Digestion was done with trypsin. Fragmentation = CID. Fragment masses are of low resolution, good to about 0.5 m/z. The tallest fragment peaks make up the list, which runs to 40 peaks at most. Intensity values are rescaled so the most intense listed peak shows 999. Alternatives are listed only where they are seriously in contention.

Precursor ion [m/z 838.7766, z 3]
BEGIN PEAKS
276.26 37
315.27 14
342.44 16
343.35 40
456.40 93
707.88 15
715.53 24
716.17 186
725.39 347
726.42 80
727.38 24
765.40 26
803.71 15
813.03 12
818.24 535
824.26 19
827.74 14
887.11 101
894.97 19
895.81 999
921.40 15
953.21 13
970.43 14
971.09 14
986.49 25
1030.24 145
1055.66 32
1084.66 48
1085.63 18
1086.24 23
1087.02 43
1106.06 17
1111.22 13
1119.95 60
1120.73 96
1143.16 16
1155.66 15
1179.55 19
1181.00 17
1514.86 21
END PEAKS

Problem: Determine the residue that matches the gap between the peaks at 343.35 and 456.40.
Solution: The distance between the peaks is 113.05, which fits the residue mass of leucine or isoleucine (L/I), 113.08.

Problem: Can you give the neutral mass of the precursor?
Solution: A neutral mass of 2513.308 Da follows from (m/z − 1.00728) × 3.

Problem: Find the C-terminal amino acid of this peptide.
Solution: Arginine, R.

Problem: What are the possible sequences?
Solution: [+229.1629]-ILPGDPFDNSSRPSQVVAETR
Match probability: 99%

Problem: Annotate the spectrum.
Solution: 276.26 -> y2 +TR; 986.49 -> y9; 716.17 -> y13 2+; 895.81 -> y16 2+ +PFD; 1030.24 -> y19 2+ +PGD; 1087.02 -> y20 2+ +L; 343.35 -> b1 +[+229.1629]-I; 456.40 -> b2 +L; 1084.66 -> b8; 1055.66 -> b18 2+; 1119.95 -> b19 2+ +E; 1085.63 -> b8 M+1

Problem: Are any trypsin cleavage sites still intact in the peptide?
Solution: No missed cleavages.

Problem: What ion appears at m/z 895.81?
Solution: Identity of m/z 895.81: y16 2+ - the last 16 residues (PFDNSSRPSQVVAETR), charge 2+.

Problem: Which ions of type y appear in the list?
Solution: y2, y9, y13, y16, y19 and y20.

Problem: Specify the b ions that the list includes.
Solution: b1, b2, b8, b18 and b19.